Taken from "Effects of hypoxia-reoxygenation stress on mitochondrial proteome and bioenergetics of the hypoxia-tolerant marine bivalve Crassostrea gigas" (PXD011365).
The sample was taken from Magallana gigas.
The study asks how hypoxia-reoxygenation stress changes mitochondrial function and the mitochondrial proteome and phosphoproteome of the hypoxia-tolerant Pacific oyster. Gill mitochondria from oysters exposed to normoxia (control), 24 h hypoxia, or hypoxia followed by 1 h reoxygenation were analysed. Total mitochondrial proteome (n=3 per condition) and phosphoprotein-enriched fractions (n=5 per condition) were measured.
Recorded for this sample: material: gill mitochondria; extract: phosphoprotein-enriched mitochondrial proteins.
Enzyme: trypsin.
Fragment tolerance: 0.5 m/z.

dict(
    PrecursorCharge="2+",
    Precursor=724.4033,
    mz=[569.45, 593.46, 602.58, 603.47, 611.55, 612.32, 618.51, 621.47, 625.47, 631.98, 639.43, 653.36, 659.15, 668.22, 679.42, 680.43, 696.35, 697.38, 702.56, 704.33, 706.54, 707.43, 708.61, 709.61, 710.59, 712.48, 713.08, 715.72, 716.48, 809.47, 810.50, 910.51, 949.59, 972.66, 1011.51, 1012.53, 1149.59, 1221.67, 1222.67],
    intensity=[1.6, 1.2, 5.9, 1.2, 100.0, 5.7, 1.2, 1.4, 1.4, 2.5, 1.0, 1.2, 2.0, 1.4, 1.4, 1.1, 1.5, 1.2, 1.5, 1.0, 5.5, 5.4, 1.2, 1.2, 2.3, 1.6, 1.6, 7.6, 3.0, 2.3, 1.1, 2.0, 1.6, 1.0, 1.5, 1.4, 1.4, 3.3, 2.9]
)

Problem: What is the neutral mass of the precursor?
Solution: Result 1446.792 Da; calc: (m/z − 1.00728) × 2.

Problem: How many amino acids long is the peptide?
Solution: Residue count: 13.

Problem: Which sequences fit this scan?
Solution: LIPLTTGMDLFAR
Conf.: 99%

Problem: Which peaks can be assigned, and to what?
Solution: 611.55 = y11++; 910.51 = y8; 1221.67 = y11; 1222.67 = y11 13C

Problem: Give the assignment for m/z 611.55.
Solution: The m/z 611.55 peak is y11++, meaning the last 11 residues (PLTTGMDLFAR), charge 2+.

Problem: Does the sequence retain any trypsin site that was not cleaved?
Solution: The peptide contains none.

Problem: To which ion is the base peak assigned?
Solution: m/z 611.55 is assigned as y11++, that is, the last 11 residues (PLTTGMDLFAR), charge 2+.